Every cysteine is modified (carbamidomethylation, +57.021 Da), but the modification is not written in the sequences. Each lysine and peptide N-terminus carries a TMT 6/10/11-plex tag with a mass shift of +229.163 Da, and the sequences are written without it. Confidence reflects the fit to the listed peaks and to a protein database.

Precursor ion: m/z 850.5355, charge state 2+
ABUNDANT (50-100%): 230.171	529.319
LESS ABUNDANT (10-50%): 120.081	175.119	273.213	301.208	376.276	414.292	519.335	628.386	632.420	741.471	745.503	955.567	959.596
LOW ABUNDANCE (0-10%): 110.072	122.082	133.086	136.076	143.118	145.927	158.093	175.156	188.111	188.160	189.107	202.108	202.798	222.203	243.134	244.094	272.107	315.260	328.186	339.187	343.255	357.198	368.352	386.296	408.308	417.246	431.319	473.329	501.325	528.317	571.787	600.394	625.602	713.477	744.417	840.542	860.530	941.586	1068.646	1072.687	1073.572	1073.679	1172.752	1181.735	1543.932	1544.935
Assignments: 376.276 [y1 +K] | 519.335 [y2 +E(me)] | 632.420 [y3 +L] | 745.503 [y4 +L] | 860.530 [y5 +D] | 959.596 [y6 +V] | 1072.687 [y7 +I] | 301.208 [b1 +A] | 414.292 [b2 +L] | 529.319 [b3 +D] | 628.386 [b4 +V] | 741.471 [b5 +I] | 840.542 [b6 +V] | 955.567 [b7 +D] | 1068.646 [b8 +L] | 1181.735 [b9 +L] | 941.586 [y6-H2O] | 273.213 [a1] | 386.296 [a2] | 501.325 [a3] | 600.394 [a4] | 713.477 [a5] | 328.186 [LDV internal] | 230.171 [intact tag]
Sequence: ALDVIVDLLE(me)K
Reliability: 90%
Chemical formula: C73[13C]8H140N14[15N]2O22
Precursor mass error: +1.6 ppm
Bonds covered: 10 of 10
Organism: Mus musculus
Order not fixed by the main ion series: none

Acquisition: The biological source of the sample is Mus musculus. The proteins were cleaved with trypsin. The fragmentation method was HCD, and the measurements were made on Q Exactive.